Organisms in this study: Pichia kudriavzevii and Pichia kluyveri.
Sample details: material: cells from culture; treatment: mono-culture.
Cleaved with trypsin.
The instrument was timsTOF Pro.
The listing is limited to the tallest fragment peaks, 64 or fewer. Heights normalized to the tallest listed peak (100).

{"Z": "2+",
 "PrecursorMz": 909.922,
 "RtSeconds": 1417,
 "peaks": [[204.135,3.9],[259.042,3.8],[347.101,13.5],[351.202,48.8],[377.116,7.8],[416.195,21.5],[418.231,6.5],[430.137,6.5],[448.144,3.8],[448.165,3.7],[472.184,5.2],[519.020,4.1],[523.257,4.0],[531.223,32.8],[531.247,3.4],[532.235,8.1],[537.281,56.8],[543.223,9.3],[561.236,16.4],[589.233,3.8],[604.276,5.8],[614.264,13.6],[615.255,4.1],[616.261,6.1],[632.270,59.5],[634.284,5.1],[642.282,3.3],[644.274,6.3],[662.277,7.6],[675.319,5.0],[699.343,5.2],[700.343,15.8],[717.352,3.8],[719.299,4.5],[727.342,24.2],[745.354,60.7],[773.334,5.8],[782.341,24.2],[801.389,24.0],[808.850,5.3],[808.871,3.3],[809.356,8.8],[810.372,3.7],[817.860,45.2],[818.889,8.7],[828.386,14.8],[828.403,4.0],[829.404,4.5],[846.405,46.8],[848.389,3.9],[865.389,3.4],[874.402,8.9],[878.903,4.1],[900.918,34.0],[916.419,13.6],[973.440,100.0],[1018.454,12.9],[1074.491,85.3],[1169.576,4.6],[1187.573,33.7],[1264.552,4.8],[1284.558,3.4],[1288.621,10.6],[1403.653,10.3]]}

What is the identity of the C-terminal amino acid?
Lysine, K.

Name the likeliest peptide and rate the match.
AIAC(cam)DTLTGDTYWFGK
Est. probability: 0.99
Alternatives: n/a

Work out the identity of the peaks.
y2	204.14
int AC(cam)D	347.10
y3	351.20
b4	416.20
b5	531.22
y4	537.28
a6	604.28
b6-18	614.26
b6	632.27
y5	700.34
b7-18	727.34
b7	745.35
y13-18^2	773.33
y13^2	782.34
y6	801.39
y14-18^2	808.85
y14-18^2+i	809.36
y14^2	817.86
b8-18	828.39
b8	846.41
y15-18^2	865.39
y15^2	874.40
precursor-18^2	900.92
y7	916.42
y8	973.44
b10	1018.45
y9	1074.49
y10	1187.57
b12-18	1264.55
y11	1288.62
y12	1403.65

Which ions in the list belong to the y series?
y2, y3, y4, y5, y6, y7, y8, y9, y10, y11, y12, y13, y14 and y15.

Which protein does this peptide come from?
Purine nucleoside permease (DAPK24_012540, A0AAV5QZN4, Pichia kluyveri), residues 263 to 278.